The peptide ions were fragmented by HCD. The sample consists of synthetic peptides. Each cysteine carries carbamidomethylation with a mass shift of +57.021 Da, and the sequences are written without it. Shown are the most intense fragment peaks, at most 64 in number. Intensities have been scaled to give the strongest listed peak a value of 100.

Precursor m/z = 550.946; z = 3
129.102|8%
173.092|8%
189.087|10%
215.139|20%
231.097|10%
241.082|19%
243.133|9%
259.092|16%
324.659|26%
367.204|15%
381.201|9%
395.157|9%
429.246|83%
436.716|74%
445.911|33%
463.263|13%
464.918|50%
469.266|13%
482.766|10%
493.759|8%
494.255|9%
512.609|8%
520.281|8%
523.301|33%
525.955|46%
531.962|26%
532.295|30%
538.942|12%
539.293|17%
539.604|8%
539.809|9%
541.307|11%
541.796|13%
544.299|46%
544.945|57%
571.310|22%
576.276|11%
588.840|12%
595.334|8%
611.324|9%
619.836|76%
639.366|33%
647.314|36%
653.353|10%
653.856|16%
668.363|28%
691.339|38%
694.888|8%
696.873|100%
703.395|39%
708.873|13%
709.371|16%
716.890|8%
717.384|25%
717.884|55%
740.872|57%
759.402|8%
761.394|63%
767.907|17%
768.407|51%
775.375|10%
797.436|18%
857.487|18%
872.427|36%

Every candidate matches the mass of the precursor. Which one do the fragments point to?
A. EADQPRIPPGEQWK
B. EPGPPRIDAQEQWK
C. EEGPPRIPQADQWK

(C)
Matched b and y ion counts: 3 for A, 1 for B and 11 for C.

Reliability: high, 99%
Fragment ions: [(576.276, "y4"), (647.314, "y5"), (775.375, "y6"), (872.427, "y7"), (436.716, "y7²⁺"), (571.310, "y9²⁺"), (619.836, "y10²⁺"), (668.363, "y11²⁺"), (445.911, "y11³⁺"), (696.873, "y12²⁺"), (464.918, "y12³⁺"), (761.394, "y13²⁺"), (259.092, "b2"), (129.102, "y1-H2O"), (611.324, "y10-NH3²⁺"), (241.082, "b2-H2O"), (395.157, "b4-H2O"), (324.659, "b6-H2O²⁺"), (381.201, "b7-H2O²⁺"), (493.759, "b9-H2O²⁺"), (231.097, "a2"), (544.945, "prec-H2O³⁺")]